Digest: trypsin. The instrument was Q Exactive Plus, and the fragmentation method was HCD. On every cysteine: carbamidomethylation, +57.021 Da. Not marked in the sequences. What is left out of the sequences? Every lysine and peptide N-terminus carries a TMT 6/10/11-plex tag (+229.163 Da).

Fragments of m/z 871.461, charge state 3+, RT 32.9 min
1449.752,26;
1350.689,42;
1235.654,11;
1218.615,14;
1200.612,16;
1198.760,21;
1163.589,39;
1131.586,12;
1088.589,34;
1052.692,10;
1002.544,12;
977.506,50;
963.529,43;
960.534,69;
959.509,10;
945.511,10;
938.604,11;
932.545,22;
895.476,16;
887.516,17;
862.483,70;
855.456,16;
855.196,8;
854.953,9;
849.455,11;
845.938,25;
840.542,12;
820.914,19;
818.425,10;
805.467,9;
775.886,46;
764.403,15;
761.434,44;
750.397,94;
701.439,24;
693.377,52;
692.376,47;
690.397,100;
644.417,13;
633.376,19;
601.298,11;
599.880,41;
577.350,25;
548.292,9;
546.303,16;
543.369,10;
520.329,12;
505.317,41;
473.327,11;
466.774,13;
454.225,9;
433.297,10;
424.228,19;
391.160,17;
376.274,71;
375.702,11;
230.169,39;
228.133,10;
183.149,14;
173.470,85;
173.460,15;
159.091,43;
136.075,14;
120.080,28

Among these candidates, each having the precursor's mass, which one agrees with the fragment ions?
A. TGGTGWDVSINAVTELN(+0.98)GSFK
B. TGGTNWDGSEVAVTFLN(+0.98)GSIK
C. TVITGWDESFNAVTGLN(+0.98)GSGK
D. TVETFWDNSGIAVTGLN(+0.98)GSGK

Answer: C
Ion types: b and y; matched: 3 for A, 2 for B, 15 for C and 8 for D.

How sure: near certain
Peak assignments: 120.08: immonium F, 159.09: immonium W, 230.17: intact tag, 376.27: y1+, 433.30: y2+, 520.33: y3+, 543.37: b3+, 577.35: y4+, 644.42: b4+, 692.38: y5+, 701.44: b5+, 805.47: y6+, 862.48: y7+, 887.52: b6+, 945.51: y8-H2O+, 963.53: y8+, 1002.54: b7+, 1131.59: b8+, 1200.61: b9-H2O+, 1218.62: b9+